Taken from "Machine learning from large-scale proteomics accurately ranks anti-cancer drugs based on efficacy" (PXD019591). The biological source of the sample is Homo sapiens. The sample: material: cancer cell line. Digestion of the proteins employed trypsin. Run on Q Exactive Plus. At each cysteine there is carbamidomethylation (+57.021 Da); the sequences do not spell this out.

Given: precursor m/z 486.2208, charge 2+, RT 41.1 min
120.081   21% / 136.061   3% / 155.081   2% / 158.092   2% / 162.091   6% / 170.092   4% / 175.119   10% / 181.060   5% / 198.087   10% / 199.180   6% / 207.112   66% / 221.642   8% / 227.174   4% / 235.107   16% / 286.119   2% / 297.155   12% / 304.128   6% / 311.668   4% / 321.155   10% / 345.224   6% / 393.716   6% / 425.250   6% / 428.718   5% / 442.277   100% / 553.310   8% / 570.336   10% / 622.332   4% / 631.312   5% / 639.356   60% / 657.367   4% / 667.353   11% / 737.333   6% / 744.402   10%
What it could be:
#1 SFS[Phospho]QPGLR	0.99
PTMs: phosphorylation on S3; Chemical formula: C39H63N12O15P; Theoretical neutral mass: 970.4273 Da; Intensity explained: 76%; Bonds covered: 5 of 7; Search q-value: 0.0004; Protein match: TBC1 domain family member 1 (TBC1D1, Q86TI0); Species: Homo sapiens; Observed mass: 970.427 Da; Order taken from the database: S1-F2, G6-L7
Fragment annotation:
mz,ion
175.119,y1
345.224,y3
442.277,y4
221.642,y4^2+
570.336,y5
737.333,y6
235.107,b2
158.092,y1-17
425.250,y4-17
553.310,y5-17
639.356,y6-98
393.716,y7-98^2+
304.128,b3-98
207.112,a2
155.081,internal-PG
120.081,immonium F